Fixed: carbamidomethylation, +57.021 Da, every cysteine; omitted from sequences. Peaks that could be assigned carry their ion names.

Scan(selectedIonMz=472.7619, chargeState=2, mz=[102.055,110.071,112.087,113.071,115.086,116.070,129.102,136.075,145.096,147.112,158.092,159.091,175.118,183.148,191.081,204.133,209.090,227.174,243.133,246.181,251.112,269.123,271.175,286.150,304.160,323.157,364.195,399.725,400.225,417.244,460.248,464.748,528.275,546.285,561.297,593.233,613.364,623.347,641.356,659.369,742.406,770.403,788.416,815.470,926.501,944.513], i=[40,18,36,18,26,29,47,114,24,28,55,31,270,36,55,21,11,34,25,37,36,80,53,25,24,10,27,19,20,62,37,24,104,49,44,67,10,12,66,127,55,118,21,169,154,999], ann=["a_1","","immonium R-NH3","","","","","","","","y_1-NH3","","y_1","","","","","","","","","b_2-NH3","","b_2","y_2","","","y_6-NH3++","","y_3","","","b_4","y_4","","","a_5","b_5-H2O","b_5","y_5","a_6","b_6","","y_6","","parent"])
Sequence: ERLEIER [near certain, 98%]
Formula: C39H69N13O14
Monoisotopic mass: 943.5087 Da
Mass error: +0.6 ppm
Intensity explained: 69%
Bond coverage: 6 of 6
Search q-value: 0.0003
Observed mass: 943.509 Da
Residues whose order the peaks leave open: none

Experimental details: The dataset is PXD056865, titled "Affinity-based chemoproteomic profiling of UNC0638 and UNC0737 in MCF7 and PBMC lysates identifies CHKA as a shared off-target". Source species: Homo sapiens. Protease used: trypsin. MS instrument: Q Exactive. These are deconvoluted peaks, so an ion of higher charge, the precursor included, can appear at its 1+ m/z.